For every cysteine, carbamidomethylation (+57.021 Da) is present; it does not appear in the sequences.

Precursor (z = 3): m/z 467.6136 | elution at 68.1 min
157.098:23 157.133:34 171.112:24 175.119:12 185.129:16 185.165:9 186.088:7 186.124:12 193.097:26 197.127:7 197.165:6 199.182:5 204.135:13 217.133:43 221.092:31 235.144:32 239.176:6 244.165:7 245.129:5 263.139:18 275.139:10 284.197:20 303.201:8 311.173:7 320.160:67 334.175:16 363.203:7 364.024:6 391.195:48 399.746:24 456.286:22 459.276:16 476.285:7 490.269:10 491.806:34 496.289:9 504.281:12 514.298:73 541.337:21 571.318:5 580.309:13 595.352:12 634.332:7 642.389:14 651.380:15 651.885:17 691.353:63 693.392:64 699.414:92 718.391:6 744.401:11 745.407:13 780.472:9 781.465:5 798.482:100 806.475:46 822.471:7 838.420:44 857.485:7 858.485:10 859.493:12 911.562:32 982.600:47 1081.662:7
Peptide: VGYVAIVGKPNVGK (near certain, 99%)
Molecular formula: C65H109N17O17
Backbone bonds with an ion: 11 of 13
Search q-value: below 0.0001
Protein's organism: Aquifex aeolicus
Precursor neutral mass: 1399.819 Da
Peak identities: 204.14 -> y2+, 303.20 -> y3+, 514.30 -> y5+, 642.39 -> y6+, 699.41 -> y7+, 798.48 -> y8+, 399.75 -> y8++, 911.56 -> y9+, 456.29 -> y9++, 982.60 -> y10+, 491.81 -> y10++, 1081.66 -> y11+, 541.34 -> y11++, 651.38 -> y13++, 157.10 -> b2+, 320.16 -> b3+, 490.27 -> b5+, 186.12 -> y2-H2O+, 781.47 -> y8-NH3+, 157.13 -> internal AI-CO, 171.11 -> internal VA, 185.13 -> internal AI, 193.10 -> internal GY-CO, 221.09 -> internal GY, 235.14 -> internal YV-CO, 263.14 -> internal YV, 284.20 -> internal VAI, 311.17 -> internal PNV, 334.18 -> internal YVA, 391.20 -> internal GYVA, 651.89 -> y13++ 13C

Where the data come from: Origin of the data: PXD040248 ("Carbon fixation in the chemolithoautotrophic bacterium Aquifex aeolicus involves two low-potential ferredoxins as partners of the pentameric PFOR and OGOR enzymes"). organism=Aquifex aeolicus. Protease for the digest: trypsin. Acquisition details: instrument Q Exactive, fragmentation HCD.